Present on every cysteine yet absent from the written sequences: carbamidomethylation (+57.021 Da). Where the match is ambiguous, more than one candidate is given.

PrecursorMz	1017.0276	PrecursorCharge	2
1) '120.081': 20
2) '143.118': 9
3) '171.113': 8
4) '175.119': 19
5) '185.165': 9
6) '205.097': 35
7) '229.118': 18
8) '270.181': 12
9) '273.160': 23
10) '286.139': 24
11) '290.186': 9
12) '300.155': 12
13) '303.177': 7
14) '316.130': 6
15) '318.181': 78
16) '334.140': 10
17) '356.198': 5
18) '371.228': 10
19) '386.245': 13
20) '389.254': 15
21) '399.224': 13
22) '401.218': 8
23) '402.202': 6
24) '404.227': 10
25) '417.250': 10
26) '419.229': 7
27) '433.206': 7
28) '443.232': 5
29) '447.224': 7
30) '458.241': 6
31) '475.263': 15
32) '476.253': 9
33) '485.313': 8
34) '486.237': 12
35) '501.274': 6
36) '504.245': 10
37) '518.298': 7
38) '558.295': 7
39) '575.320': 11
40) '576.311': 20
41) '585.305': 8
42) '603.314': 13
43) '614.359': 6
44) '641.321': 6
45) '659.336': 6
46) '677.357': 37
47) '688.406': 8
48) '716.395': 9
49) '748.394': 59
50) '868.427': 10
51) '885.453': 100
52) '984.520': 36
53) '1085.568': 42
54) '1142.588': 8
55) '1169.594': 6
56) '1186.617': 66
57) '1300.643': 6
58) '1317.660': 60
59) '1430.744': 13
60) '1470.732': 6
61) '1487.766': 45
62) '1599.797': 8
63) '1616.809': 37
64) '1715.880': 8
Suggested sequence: FGIVEGLMTTVHATTATQR
Confidence in the match: 99%
Mods: none
Elemental formula: C88H145N25O28S
Calculated monoisotopic mass: 2032.0412 Da
Backbone bonds with an ion: 17 of 18
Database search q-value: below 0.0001
Precursor neutral mass: 2032.041 Da
Order not fixed by the main ion series: F1-G2
Peak identities: y(1) = 175.119; y(2) = 303.177; y(3) = 404.227; y(4) = 475.263; y(5) = 576.311; y(6) = 677.357; y(7) = 748.394; y(8) = 885.453; y(9) = 984.520; y(10) = 1085.568; y(11) = 1186.617; y(12) = 1317.660; y(12)^2 = 659.336; y(13) = 1430.744; y(14) = 1487.766; y(15) = 1616.809; y(16) = 1715.880; b(2) = 205.097; b(3) = 318.181; b(4) = 417.250; b(6) = 603.314; b(7) = 716.395; y(5)-18 = 558.295; y(8)-17 = 868.427; y(11)-17 = 1169.594; y(12)-17 = 1300.643; y(14)-17 = 1470.732; b(6)-18 = 585.305; a(3) = 290.186; a(4) = 389.254; a(6) = 575.320; a(7) = 688.406; internal GI-28 = 143.118; internal GI = 171.113; internal VE = 229.118; internal GIV = 270.181; internal VEG = 286.139; internal EGL = 300.155; internal GIVE = 399.224; internal LMTT = 447.224; immonium F = 120.081

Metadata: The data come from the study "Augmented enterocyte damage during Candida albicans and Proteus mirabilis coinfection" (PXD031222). The study covers Candida albicans and Proteus mirabilis HI4320. Sample conditions: strain: HI4320; medium: KBM cell culture medium; treatment: none (unconditioned medium); time: 5 h. Enzyme used for proteolysis: trypsin. Data acquired on Q Exactive HF.